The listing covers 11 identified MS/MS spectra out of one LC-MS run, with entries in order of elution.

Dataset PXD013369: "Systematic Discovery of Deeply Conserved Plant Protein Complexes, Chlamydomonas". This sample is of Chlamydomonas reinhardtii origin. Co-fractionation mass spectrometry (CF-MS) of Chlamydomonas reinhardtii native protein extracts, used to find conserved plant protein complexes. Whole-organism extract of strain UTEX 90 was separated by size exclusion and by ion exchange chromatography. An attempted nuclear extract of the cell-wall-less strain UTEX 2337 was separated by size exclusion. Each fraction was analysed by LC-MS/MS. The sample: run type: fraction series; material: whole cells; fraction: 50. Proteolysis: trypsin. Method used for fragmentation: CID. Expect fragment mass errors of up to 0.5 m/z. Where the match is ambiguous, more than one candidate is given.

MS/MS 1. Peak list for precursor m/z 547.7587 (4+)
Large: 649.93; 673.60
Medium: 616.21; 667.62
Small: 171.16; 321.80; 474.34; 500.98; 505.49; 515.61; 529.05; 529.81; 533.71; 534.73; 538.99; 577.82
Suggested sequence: GLATDEGLEHDDRHPAAGGGGR
Estimated confidence: 90%
Other possibilities: n/a
Modified residues: none
Elemental formula: C88H138N32O34
Precursor mass error: +0.2 ppm
From protein: FHA domain-containing protein (CHLRE_03g152450v5, A0A2K3DVT6)
Protein positions: 878-899
Interpreted peaks:
171.16  b2
474.34  y6
515.61  y15(3+)
534.73  y16(3+)
577.82  y17(3+)
616.21  y18(3+) or a7
649.93  y19(3+)
673.60  y20(3+)

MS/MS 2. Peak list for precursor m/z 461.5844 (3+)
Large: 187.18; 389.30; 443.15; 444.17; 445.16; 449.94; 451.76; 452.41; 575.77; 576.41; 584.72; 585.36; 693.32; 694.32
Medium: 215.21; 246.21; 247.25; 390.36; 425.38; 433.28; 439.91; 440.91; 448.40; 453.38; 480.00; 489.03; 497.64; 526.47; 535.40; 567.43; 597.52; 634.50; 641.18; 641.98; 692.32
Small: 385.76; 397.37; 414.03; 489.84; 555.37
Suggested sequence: TLVGHEANTAITR
Estimated confidence: 90%
Other possibilities: n/a
Modified residues: none
Elemental formula: C58H99N19O20
Precursor mass error: -0.0 ppm
From protein: DUS-like FMN-binding domain-containing protein (CHLRE_13g592300v5, A0A2K3D165)
Protein positions: 299-311
Interpreted peaks:
187.18  a2
215.21  b2
389.30  y3
390.36  y3 M+1
497.64  b10(2+) or y9-18(2+)
535.40  y10(2+)
584.72  y11(2+)

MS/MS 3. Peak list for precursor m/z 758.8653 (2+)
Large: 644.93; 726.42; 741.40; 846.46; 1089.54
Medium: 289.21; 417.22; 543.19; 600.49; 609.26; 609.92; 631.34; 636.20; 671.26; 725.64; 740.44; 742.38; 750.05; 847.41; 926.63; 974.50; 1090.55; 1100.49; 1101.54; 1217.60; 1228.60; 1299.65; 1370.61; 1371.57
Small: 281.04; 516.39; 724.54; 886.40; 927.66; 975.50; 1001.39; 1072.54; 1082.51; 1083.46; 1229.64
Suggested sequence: DIAQDQSQDVQAAK
Estimated confidence: 99%
Other possibilities: n/a
Modified residues: none
Elemental formula: C61H101N19O26
Precursor mass error: -0.3 ppm
From protein: Uncharacterized protein (CHLRE_03g170900v5, A0A2K3DX21)
Protein positions: 30-43
Interpreted peaks:
289.21  y3
417.22  y4
516.39  y5
543.19  b5
600.49  y11-18(2+)
609.26  y11(2+)
631.34  y6
644.93  y12(2+)
671.26  b6
741.40  b7-17 or y7-18
750.05  precursor-18(2+)
846.46  y8
847.41  y8 M+1
886.40  b8
974.50  y9
975.50  y9 M+1
1001.39  b9
1082.51  b10-18
1089.54  y10
1090.55  y10 M+1
1100.49  b10
1101.54  b10 M+1
1217.60  y11
1228.60  b11
1229.64  b11 M+1
1299.65  b12
1370.61  b13
1371.57  b13 M+1

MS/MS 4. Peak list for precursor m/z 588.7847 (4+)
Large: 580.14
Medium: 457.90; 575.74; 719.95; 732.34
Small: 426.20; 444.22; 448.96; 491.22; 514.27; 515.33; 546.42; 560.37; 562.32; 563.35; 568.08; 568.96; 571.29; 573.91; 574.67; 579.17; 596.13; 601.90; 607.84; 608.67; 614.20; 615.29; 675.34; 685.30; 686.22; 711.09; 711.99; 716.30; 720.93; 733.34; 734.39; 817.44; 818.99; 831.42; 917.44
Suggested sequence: QHGAHLINMSYGEPTTTPNAGR
Estimated confidence: 90%
Other possibilities: n/a
Modified residues: none
Elemental formula: C99H154N32O33S
Precursor mass error: +0.9 ppm
From protein: tripeptidyl-peptidase II (CHLRE_16g675350v5, A0A2K3CVF8)
Protein positions: 414-435
Interpreted peaks:
457.90  y9(2+)
514.27  y5
515.33  y5 M+1
580.14  b16(3+)
607.84  b17-18(3+)
615.29  y6
719.95  b13(2+)
732.34  y14-18(2+)
818.99  b15(2+)

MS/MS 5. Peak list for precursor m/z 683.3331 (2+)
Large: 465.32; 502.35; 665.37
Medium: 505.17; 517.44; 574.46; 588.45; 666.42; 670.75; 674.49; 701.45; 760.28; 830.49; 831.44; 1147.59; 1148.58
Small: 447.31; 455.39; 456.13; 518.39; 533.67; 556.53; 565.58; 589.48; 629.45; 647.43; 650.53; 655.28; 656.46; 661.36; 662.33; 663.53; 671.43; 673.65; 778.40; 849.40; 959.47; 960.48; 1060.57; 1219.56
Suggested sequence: SMSTEELAEQLK
Estimated confidence: 99%
Other possibilities: n/a
Modified residues: none
Elemental formula: C56H96N14O23S
Precursor mass error: +1.7 ppm
From protein: WW domain-containing protein (CHLRE_01g009300v5, A0A2K3E5C9)
Protein positions: 1176-1187
Interpreted peaks:
517.44  y4
518.39  y4 M+1
574.46  y10(2+)
588.45  y5
589.48  y5 M+1
665.37  b6
666.42  b6 M+1
674.49  precursor-18(2+)
701.45  y6
760.28  b7-18
778.40  b7
830.49  y7
831.44  y7 M+1
849.40  b8
959.47  y8
1060.57  y9
1147.59  y10
1148.58  y10 M+1
1219.56  b11

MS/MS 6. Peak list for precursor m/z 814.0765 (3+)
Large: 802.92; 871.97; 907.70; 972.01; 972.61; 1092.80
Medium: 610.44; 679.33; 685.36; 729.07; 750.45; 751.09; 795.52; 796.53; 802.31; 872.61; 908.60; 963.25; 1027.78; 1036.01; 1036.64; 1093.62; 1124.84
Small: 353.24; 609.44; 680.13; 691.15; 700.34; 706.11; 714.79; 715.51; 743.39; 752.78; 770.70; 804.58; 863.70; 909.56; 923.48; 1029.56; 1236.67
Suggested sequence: QQLQEAQDAATAANAAEVEGLRR
Estimated confidence: 90%
Other possibilities: n/a
Modified residues: none
Elemental formula: C99H166N34O38
Precursor mass error: -1.0 ppm
From protein: Methyl-accepting transducer domain-containing protein (CHLRE_12g560450v5, A0A2K3D5H8)
Protein positions: 1272-1294
Interpreted peaks:
353.24  b3-17
609.44  b5-18
679.33  y13(2+)
691.15  y20(3+)
706.11  y14-18(2+)
714.79  y14(2+)
750.45  y15(2+)
871.97  y17(2+)
907.70  y18(2+)
923.48  b8-18
972.01  y19(2+)
1036.01  y20(2+)
1092.80  y21(2+)
1124.84  b22-18(2+)

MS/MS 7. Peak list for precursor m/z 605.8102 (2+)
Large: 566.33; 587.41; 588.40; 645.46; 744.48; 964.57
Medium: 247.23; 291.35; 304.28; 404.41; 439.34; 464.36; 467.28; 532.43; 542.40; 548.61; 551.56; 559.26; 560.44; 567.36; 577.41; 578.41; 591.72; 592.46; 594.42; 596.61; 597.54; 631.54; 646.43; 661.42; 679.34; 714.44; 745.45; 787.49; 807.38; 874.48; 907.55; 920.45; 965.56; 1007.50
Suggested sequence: DMGYVLQLSGK
Estimated confidence: 99%
Other possibilities: n/a
Modified residues: none
Elemental formula: C53H87N13O17S
Precursor mass error: -0.4 ppm
From protein: DEK-C domain-containing protein (CHLRE_07g325722v5, A0A2K3DJD3)
Protein positions: 388-398
Interpreted peaks:
247.23  b2
291.35  y3
304.28  b3
404.41  y4
439.34  a4
467.28  b4
532.43  y5
548.61  y10(2+)
566.33  b5
567.36  b5 M+1
645.46  y6
646.43  y6 M+1
661.42  b6-18
679.34  b6
744.48  y7
745.45  y7 M+1
807.38  b7
907.55  y8
920.45  b8
964.57  y9
965.56  y9 M+1
1007.50  b9

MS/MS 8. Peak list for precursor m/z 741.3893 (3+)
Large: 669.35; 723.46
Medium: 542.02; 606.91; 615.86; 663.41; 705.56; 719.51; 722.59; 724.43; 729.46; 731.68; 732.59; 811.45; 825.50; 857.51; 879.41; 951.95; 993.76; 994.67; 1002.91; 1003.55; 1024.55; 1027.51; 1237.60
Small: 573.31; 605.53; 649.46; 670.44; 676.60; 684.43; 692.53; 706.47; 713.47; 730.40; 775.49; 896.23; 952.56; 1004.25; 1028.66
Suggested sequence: YRPPC(+57.02)PVIVLSDHDWVLR
Estimated confidence: 90%
Other possibilities: n/a
Modified residues: carbamidomethylation on C5
Elemental formula: C102H156N28O26S
Precursor mass error: -0.3 ppm
From protein: Pyruvate kinase (CHLRE_03g144847v5, A0A2K3DV78)
Protein positions: 598-615
Interpreted peaks:
542.02  b9(2+)
573.31  y4
825.50  y6 or b14(2+)
951.95  y16(2+)
1024.55  b17(2+)
1027.51  y8
1028.66  y8 M+1

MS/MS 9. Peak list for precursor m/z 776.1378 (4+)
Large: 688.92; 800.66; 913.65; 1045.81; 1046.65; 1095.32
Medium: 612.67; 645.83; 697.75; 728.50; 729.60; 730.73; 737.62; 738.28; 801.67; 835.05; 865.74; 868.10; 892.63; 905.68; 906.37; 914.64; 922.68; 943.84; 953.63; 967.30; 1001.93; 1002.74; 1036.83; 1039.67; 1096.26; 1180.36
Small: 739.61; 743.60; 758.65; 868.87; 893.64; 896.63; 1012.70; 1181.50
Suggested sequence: RVVVTGMGLVSC(+57.02)LGHDHDEFYNNLLAGK
Estimated confidence: 90%
Other possibilities: n/a
Modified residues: carbamidomethylation on C12
Elemental formula: C135H213N39O41S2
Precursor mass error: -0.1 ppm
From protein: 3-oxoacyl-[acyl-carrier-protein] synthase (CHLRE_07g335300v5, A8JCK1)
Protein positions: 46-73
Interpreted peaks:
729.60  y7
743.60  b7
800.66  b8
801.67  b8 M+1
865.74  y15(2+)
892.63  y8
893.64  y8 M+1
896.63  b9-17
913.65  b9
914.64  b9 M+1
1012.70  b10
1039.67  y9
1045.81  y18(2+)
1095.32  y19(2+)
1180.36  y21(2+)

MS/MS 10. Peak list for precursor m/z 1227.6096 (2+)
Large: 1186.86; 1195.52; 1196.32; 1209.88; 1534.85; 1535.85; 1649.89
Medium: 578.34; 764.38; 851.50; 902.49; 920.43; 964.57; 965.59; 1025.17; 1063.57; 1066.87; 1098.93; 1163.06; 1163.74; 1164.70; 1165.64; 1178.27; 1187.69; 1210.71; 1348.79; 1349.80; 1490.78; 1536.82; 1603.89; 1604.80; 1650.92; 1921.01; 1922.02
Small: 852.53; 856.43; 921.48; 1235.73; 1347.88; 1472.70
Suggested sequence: EEM(+15.99)KGTIDGELATVISSVSLAC(+57.02)K
Estimated confidence: 99%
Other possibilities: n/a
Modified residues: oxidation on M3 and carbamidomethylation on C22
Elemental formula: C102H176N26O39S2
Precursor mass error: +0.7 ppm
From protein: fructose-bisphosphatase (CHLRE_12g510650v5, A8IKQ0)
Protein positions: 88-110
Interpreted peaks:
578.34  y5
764.38  y7
851.50  y8
852.53  y8 M+1
902.49  b8-18
920.43  b8
921.48  b8 M+1
964.57  y9
965.59  y9 M+1
1025.17  y20(2+)
1063.57  y10
1098.93  y21(2+)
1163.06  y22(2+)
1164.70  y11
1165.64  y11 M+1
1235.73  y12
1348.79  y13
1349.80  y13 M+1
1472.70  b14-18
1490.78  b14
1534.85  y15
1535.85  y15 M+1
1603.89  b15
1604.80  b15 M+1
1649.89  y16
1650.92  y16 M+1
1921.01  y19
1922.02  y19 M+1

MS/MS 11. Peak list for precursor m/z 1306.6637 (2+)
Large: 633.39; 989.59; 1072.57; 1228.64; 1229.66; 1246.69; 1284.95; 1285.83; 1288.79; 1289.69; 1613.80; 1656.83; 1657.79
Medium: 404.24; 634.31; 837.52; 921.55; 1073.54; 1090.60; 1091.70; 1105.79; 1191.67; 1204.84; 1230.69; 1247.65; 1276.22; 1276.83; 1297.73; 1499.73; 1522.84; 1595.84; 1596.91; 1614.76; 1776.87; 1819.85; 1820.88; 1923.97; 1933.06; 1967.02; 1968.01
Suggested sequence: GFPTILFYPAGSDRTPIVFEGGDR
Estimated confidence: 90%
Other possibilities: n/a
Modified residues: none
Elemental formula: C121H178N30O35
Precursor mass error: +2.2 ppm
From protein: Protein disulfide-isomerase (PDI, O48949)
Protein positions: 465-488
Interpreted peaks:
404.24  y4
837.52  y16(2+)
921.55  b8-18
989.59  y9
1072.57  y10-18
1073.54  y10-18 M+1
1090.60  y10
1091.70  y10 M+1
1105.79  y20(2+)
1204.84  y22(2+)
1228.64  y11-18
1229.66  y11-17
1230.69  y11-17 M+1
1246.69  y11
1247.65  y11 M+1
1297.73  precursor-18(2+)
1522.84  b14
1595.84  a15
1656.83  y16-17
1657.79  y16-17 M+1
1819.85  y17-17
1820.88  y17-17 M+1
1933.06  b18
1967.02  y18-17
1968.01  y18-17 M+1